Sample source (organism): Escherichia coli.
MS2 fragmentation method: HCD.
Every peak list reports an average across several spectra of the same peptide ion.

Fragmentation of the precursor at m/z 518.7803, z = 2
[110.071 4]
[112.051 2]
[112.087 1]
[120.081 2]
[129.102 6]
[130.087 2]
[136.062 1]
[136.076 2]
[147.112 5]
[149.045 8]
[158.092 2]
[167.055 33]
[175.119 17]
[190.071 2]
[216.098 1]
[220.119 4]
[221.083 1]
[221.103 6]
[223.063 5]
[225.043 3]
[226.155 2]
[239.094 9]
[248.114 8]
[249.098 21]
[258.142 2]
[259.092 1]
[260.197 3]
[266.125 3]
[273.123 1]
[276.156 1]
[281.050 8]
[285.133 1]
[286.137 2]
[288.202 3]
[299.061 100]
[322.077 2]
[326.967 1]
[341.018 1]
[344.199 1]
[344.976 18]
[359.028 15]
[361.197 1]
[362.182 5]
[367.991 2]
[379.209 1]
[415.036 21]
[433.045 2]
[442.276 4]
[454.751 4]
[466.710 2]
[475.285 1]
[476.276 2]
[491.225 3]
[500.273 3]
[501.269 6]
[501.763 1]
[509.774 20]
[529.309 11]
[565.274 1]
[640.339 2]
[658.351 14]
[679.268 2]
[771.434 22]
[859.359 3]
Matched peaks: 175.12 (y1+); 288.20 (y2+); 442.28 (y4+); 529.31 (y5+); 658.35 (y6+); 771.43 (y7+); 454.75 (y8++); 266.13 (b2+); 379.21 (b3+); 158.09 (y1-NH3+); 640.34 (y6-H2O+); 248.11 (b2-H2O+); 249.10 (b2-NH3+); 361.20 (b3-H2O+); 362.18 (b3-NH3+); 491.23 (b4-NH3+); 509.77 (parent-H2O++); 110.07 (imm H); 112.09 (imm R-NH3)
Possible sequences: {"QHLESGPLR": 0.99}
Theoretical neutral mass: 1035.5461 Da
Explained intensity: 33%
Species: Escherichia coli